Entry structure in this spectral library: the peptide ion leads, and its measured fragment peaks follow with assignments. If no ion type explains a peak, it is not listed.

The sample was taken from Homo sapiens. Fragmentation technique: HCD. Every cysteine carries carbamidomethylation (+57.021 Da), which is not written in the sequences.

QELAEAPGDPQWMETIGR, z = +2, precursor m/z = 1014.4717
1117.542=100.0 y9
1386.641=65.5 y12
258.108=18.4 b2
354.165=16.8 b3-NH3
1457.687=16.0 y13
371.192=14.5 b3
201.087=12.2 internal AE
425.204=10.0 b4-NH3
175.119=9.3 y1
1586.739=9.0 y14
240.097=9.0 b2-H2O
230.113=8.1 a2
446.271=7.9 y4
424.217=7.3 b4-H2O
553.260=6.7 b5-H2O
272.126=4.4 internal AEA
314.171=4.4 internal ELA
892.436=4.4 y7
571.274=3.8 b5
706.355=3.4 y6
232.139=3.4 y2
1232.586=3.2 y10
213.087=3.2 internal DP
353.180=3.1 b3-H2O
442.227=3.1 b4
893.398=3.1 b9-H2O
226.119=2.8 internal PQ
1657.782=2.8 y15
241.082=2.7 b2-NH3
694.329=2.7 y12++ isotope
270.108=2.6 internal PGD
693.827=2.5 y12++
341.145=2.5 internal DPQ
1289.600=2.4 y11
624.301=2.4 b6-H2O
642.303=2.3 b6
Chance of being right: 99%

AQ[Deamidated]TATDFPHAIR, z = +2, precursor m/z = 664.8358
593.355=100.0 y5
740.424=91.7 y6
175.120=49.5 y1
956.500=37.5 y8
173.093=33.5 a2
855.448=32.4 y7
201.088=23.6 b2
284.126=23.4 b3-H2O
110.072=17.1 immonium H
1027.537=16.6 y9
1128.589=16.2 y10
496.301=13.8 y4
235.120=8.5 internal PH
359.242=7.4 y3
120.081=6.9 immonium F
302.136=6.3 b3
158.093=5.8 y1-NH3
288.204=5.6 y2
370.715=5.5 y6++
209.104=4.0 internal HA
355.161=3.9 b4-H2O
Chance of being right: 99%

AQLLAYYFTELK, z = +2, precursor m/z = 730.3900
200.103=100.0 b2
120.081=70.2 immonium F
313.187=47.8 b3
1034.520=47.2 y8
136.076=39.2 immonium Y
183.077=31.8 b2-NH3
1260.681=22.9 y10
963.476=21.0 y7
800.416=17.7 y6
490.287=16.4 y4
129.103=16.3 y1-H2O
637.356=15.8 y5
227.175=7.1 internal LL
147.113=7.0 y1
130.087=6.1 y1-NH3
260.197=6.1 y2
952.486=6.0 b8-H2O
242.151=4.9 internal QL
235.108=4.5 internal AY
199.181=4.3 internal LL-CO
371.229=4.2 y3-H2O
Chance of being right: 90%

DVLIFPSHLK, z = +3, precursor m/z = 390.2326
187.109=100.0 a2
581.344=46.5 y5
199.182=40.8 internal LI-CO
728.415=36.6 y6
120.082=26.7 immonium F
215.104=19.6 b2
227.177=14.2 internal LI
291.176=13.5 y5++
233.167=12.2 internal IF-CO
364.712=11.9 y6++
110.072=10.3 immonium H
397.258=10.3 y3
435.237=9.0 internal PSHL
322.153=8.0 internal PSH
484.290=7.0 y4
251.152=6.4 internal HL
469.220=4.7 internal FPSH
304.143=2.8 internal PSH-H2O
225.099=2.7 internal SH
260.199=2.7 y2
261.161=2.6 internal IF
710.404=2.6 y6-H2O
563.332=2.0 y5-H2O
328.187=1.9 b3
223.156=1.9 internal HL-CO
147.114=1.7 y1
338.188=1.6 internal SHL
129.103=1.5 y1-H2O
130.088=1.4 y1-NH3
Chance of being right: 99%

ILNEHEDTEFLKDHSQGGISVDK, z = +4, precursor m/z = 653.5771
199.182=100.0 a2
795.711=95.5 y21+++
833.403=91.4 y22+++
715.014=58.1 y19+++ isotope
675.371=57.3 y7
262.141=46.9 y2
129.103=39.7 y1-H2O
714.681=39.6 y19+++
147.114=35.4 y1
120.082=31.4 immonium F
765.907=28.1 y14++
890.466=28.1 y9
635.829=27.7 y12++
649.576=27.6 parent-NH3++++ isotope
227.177=27.3 b2
448.241=26.5 y4
649.324=25.0 parent-NH3++++
784.370=21.9 b13-NH3++
130.087=19.3 y1-NH3
110.073=19.1 immonium H
1002.984=18.9 y18++
625.558=17.9 y22++++ isotope
1081.492=17.8 b9
692.870=16.9 y13++ isotope
597.533=16.0 y21++++ 2nd isotope
625.307=15.5 y22++++
692.368=14.8 y13++
514.265=14.0 y10++
597.286=13.2 y21++++ isotope
803.432=13.2 y8
1142.552=13.2 y11
267.111=13.1 internal EH
571.779=12.2 y11++
880.957=11.7 y16++
851.396=7.4 b7
618.350=7.3 y6
228.136=7.2 internal LN
361.208=7.2 y3
244.132=7.1 y2-H2O
216.100=7.1 internal SQ
952.443=7.0 b8
510.938=6.9 y14+++
597.031=6.7 y21++++
Chance of being right: 99%